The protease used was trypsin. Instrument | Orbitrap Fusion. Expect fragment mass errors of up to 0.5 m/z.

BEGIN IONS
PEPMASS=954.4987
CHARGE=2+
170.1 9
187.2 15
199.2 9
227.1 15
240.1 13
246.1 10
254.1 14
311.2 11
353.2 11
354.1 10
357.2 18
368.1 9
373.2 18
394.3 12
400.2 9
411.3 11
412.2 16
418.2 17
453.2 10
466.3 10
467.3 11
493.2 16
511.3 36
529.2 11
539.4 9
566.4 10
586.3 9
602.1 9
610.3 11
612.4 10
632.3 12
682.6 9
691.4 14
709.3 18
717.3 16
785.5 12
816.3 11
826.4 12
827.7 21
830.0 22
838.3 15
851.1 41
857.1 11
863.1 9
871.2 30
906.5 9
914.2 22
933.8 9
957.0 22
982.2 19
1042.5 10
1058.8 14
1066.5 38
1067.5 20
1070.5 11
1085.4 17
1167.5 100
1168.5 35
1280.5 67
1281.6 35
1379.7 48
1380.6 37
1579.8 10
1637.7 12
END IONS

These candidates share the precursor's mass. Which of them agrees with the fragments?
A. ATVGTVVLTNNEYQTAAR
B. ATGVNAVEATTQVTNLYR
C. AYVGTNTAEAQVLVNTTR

It is A, ATVGTVVLTNNEYQTAAR. b and y ions matched to peaks: 12 for A, 2 for B and 1 for C.

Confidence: firm
Interpreted peaks: 246.1 -> y(2); 418.2 -> y(4); 709.3 -> y(6); 838.3 -> y(7); 1066.5 -> y(9); 1167.5 -> y(10); 1280.5 -> y(11); 1379.7 -> y(12); 1579.8 -> y(14); 1070.5 -> b(11); 400.2 -> y(4)-H2O; 691.4 -> y(6)-H2O; 254.1 -> b(3)-H2O; 311.2 -> b(4)-H2O; 412.2 -> b(5)-H2O; 511.3 -> b(6)-H2O; 610.3 -> b(7)-H2O; 529.2 -> b(6) or y(5)-NH3; 1067.5 -> y(9) isotope; 1168.5 -> y(10) isotope; 1281.6 -> y(11) isotope; 1380.6 -> y(12) isotope